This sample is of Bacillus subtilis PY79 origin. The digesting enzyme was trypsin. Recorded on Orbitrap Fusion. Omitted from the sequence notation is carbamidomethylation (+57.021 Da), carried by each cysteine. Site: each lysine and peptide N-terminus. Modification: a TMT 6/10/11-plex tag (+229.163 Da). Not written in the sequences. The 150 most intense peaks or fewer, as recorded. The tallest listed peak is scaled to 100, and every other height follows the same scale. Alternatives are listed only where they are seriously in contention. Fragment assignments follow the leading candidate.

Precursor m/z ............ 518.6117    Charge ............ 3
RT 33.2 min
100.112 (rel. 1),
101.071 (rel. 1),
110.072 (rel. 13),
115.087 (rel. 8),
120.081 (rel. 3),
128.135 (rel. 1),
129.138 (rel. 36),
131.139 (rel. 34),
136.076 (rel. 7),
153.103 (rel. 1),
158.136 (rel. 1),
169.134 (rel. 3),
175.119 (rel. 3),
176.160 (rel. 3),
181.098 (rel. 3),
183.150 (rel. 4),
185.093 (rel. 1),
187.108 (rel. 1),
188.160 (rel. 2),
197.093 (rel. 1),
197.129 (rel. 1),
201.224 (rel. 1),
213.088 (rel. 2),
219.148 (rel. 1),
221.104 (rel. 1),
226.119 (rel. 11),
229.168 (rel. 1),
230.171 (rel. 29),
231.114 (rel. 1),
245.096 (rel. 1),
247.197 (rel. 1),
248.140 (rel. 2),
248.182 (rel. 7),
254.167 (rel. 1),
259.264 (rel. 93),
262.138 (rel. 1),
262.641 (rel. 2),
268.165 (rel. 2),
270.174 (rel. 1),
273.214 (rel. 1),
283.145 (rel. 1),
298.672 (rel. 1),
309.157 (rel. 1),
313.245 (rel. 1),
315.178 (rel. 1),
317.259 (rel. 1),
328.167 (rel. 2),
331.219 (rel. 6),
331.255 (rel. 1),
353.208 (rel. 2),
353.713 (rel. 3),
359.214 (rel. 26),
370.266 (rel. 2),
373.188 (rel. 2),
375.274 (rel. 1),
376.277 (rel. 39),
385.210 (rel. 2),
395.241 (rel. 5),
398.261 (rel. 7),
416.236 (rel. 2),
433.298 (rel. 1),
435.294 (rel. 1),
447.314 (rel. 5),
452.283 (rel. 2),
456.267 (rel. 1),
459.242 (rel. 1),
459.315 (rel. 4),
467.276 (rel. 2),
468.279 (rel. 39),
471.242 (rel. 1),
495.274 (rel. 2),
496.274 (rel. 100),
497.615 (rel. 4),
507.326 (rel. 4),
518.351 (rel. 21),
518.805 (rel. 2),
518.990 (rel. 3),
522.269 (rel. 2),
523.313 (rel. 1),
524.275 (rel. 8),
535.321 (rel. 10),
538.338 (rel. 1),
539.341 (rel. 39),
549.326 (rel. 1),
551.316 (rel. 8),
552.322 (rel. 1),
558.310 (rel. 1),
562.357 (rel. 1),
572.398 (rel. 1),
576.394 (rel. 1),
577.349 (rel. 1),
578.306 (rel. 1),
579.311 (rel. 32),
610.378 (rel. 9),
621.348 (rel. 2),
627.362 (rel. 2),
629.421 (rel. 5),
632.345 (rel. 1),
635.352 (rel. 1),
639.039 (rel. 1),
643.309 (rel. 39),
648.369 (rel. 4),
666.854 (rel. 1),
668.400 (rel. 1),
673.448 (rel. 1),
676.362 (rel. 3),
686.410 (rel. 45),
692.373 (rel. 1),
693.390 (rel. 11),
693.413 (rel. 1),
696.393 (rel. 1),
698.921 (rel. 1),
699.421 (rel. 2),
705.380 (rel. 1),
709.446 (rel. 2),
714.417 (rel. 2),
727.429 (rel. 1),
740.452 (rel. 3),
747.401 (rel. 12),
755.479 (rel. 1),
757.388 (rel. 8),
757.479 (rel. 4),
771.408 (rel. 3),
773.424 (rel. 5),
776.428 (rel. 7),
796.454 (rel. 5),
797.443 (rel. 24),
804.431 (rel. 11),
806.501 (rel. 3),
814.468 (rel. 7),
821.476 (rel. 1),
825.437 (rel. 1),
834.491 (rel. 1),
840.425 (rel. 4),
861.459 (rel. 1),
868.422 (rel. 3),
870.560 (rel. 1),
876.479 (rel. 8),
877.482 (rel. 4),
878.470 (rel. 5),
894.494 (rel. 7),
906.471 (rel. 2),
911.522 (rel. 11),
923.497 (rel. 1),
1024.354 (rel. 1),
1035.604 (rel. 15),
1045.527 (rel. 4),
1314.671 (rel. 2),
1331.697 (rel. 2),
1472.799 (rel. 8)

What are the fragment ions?
y1 at 376.28, y2 at 539.34, y2^2 at 270.17, y3 at 686.41, y4 at 814.47, y5 at 911.52, y5^2 at 456.27, b1 at 359.21, b2 at 496.27, b3 at 643.31, b5 at 868.42, y3-H2O at 668.40, y4-H2O at 796.45, y4-NH3 at 797.44, y5-NH3 at 894.49, b3-CH4SO at 579.31, b4-CH4SO at 676.36, a1 at 331.22, a2 at 468.28, a5 at 840.43, int(PQ) at 226.12, int(M(ox)P) at 245.10, int(PQF) at 373.19, immonium Q at 101.07, immonium H at 110.07, immonium F at 120.08, immonium Y at 136.08, cleaved tag at 230.17, reporter at 128.14, reporter at 129.14, reporter at 131.14

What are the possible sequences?
EHM(ox)PQFYK
Estimated probability: 99%
Close rivals: nothing close

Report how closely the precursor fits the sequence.
Calc. m/z 518.6111, error +1.2 ppm.